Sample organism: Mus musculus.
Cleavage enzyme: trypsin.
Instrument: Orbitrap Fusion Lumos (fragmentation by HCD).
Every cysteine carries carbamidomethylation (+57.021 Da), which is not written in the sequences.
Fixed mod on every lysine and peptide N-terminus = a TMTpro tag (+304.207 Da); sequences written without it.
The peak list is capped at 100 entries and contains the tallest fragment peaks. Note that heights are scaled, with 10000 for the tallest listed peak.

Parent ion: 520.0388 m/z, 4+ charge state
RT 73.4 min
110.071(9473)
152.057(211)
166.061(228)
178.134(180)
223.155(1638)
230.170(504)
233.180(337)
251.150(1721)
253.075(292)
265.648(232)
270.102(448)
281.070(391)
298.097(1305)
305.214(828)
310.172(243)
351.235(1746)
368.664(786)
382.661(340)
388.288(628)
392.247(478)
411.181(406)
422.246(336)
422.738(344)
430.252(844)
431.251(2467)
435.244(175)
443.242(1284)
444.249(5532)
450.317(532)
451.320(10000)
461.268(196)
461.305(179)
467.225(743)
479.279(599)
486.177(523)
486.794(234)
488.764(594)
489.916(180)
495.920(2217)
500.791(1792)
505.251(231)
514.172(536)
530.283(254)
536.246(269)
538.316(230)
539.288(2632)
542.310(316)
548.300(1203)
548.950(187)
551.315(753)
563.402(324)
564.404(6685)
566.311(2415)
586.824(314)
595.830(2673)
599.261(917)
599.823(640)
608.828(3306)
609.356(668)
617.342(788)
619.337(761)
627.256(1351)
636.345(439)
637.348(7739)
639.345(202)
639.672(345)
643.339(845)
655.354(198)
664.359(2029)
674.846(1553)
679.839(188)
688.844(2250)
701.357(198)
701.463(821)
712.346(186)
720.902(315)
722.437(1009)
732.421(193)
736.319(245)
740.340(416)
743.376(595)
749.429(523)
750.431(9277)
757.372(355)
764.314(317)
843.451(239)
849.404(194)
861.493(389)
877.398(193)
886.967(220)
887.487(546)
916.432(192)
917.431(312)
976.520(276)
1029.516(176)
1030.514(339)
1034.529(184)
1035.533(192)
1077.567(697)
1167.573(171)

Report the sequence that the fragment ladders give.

A precursor at m/z 520.0388 with charge 4+ means a neutral mass of 2076.126 Da.

y series, read from the C-terminus, starting from water plus a proton (19.018):
y1 451.320: +432.302 = K(+304.21)
y2 564.404: +113.084 = L/I
y3 701.463: +137.059 = H
y4 861.493: +160.030 = C(+57.02)
y5 976.520: +115.027 = D
y6 1077.567: +101.047 = T
Last y ion to whole peptide (MH+): 999.57 = an unresolved gap

Take a proton (1.007) as the start and read the b series from the N-terminus:
b1 392.247: +391.240 = S with the terminal +304.21
b2 479.279: +87.032 = S
b3 566.311: +87.032 = S
b4 637.348: +71.037 = A
b5 750.431: +113.083 = L/I
b6 887.487: +137.056 = H

From b 887.487, y 1077.567 and the neutral mass: 113.09 = L/I

With a calculated mass of 2076.128 Da, SSSALHITDCHLK is the matched peptide. The steps do not tell L from I, so the letters chosen there are not shown by the ladders.

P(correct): 99%
Peak identities:
  451.320 y1+
  564.404 y2+
  701.463 y3+
  351.235 y3++
  861.493 y4+
  431.251 y4++
  976.520 y5+
  488.764 y5++
  1077.567 y6+
  539.288 y6++
  595.830 y7++
  664.359 y8++
  443.242 y8+++
  720.902 y9++
  843.451 y12++
  392.247 b1+
  479.279 b2+
  566.311 b3+
  637.348 b4+
  750.431 b5+
  887.487 b6+
  444.249 b6++
  500.791 b7++
  551.315 b8++
  608.828 b9++
  688.844 b10++
  757.372 b11++
  505.251 b11+++
  422.738 y4-NH3++
  530.283 y6-H2O++
  586.824 y7-H2O++
  655.354 y8-H2O++
  461.268 b2-H2O+
  548.300 b3-H2O+
  619.337 b4-H2O+
  732.421 b5-H2O+
  435.244 b6-H2O++
  542.310 b8-H2O++
  599.823 b9-H2O++
  679.839 b10-H2O++
  538.316 a3+
  609.356 a4+
  722.437 a5+
  223.155 internal LH-CO
  251.150 internal LH
  270.102 internal CH-CO
  298.097 internal CH
  411.181 internal CHL
  467.225 internal HITD
  514.172 internal TDCH
  110.071 H immonium
  305.214 whole tag